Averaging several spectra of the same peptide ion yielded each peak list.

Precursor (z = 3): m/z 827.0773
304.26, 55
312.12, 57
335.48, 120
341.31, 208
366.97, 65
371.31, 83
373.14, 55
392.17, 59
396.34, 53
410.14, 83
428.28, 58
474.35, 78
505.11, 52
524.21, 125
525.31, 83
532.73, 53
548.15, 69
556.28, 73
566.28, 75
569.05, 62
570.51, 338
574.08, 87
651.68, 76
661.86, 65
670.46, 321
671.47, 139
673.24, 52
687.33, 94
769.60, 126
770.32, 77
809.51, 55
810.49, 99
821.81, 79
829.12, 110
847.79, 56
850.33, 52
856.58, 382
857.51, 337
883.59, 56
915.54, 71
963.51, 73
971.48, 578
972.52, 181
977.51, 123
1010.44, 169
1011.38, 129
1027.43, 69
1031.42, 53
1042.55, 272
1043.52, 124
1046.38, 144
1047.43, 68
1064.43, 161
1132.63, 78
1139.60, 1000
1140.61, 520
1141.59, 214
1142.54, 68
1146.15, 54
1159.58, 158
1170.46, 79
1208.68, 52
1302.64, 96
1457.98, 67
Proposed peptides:
  LAASMYPDQSLYPAN(deam)SVPAVVER | firm, 99%
Modifications: deamidation on N15
Molecular formula: C110H171N27O36S
Protein match: Isocitrate lyase (aceA, P0A9G6)
Position in protein: 101-123
Taxon: Escherichia coli
Residues the ladder does not order: L1-M5, Y6-Q9, P18-V21, E22-R23
Peak identities:
304.26, 55 <y2>
312.12, 57 <?>
335.48, 120 <?>
341.31, 208 <?>
366.97, 65 <?>
371.31, 83 <?>
373.14, 55 <?>
392.17, 59 <?>
396.34, 53 <?>
410.14, 83 <?>
428.28, 58 <?>
474.35, 78 <b5>
505.11, 52 <?>
524.21, 125 <?>
525.31, 83 <?>
532.73, 53 <?>
548.15, 69 <?>
556.28, 73 <y5-NH3>
566.28, 75 <?>
569.05, 62 <?>
570.51, 338 <y11^2>
574.08, 87 <?>
651.68, 76 <?>
661.86, 65 <b12-H2O^2>
670.46, 321 <y6>
671.47, 139 <y6+i>
673.24, 52 <?>
687.33, 94 <?>
769.60, 126 <y7>
770.32, 77 <?>
809.51, 55 <?>
810.49, 99 <?>
821.81, 79 <?>
829.12, 110 <?>
847.79, 56 <?>
850.33, 52 <?>
856.58, 382 <y8>
857.51, 337 <?>
883.59, 56 <?>
915.54, 71 <?>
963.51, 73 <?>
971.48, 578 <y9>
972.52, 181 <y9+i>
977.51, 123 <b9>
1010.44, 169 <?>
1011.38, 129 <?>
1027.43, 69 <?>
1031.42, 53 <?>
1042.55, 272 <y10>
1043.52, 124 <y10+i>
1046.38, 144 <b10-H2O>
1047.43, 68 <?>
1064.43, 161 <b10>
1132.63, 78 <?>
1139.60, 1000 <y11>
1140.61, 520 <y11+i>
1141.59, 214 <?>
1142.54, 68 <?>
1146.15, 54 <?>
1159.58, 158 <b11-H2O>
1170.46, 79 <?>
1208.68, 52 <?>
1302.64, 96 <y12>
1457.98, 67 <?>

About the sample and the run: Material from Escherichia coli was analysed. The method of fragmentation was HCD. Fragment m/z values are accurate only to about 0.5.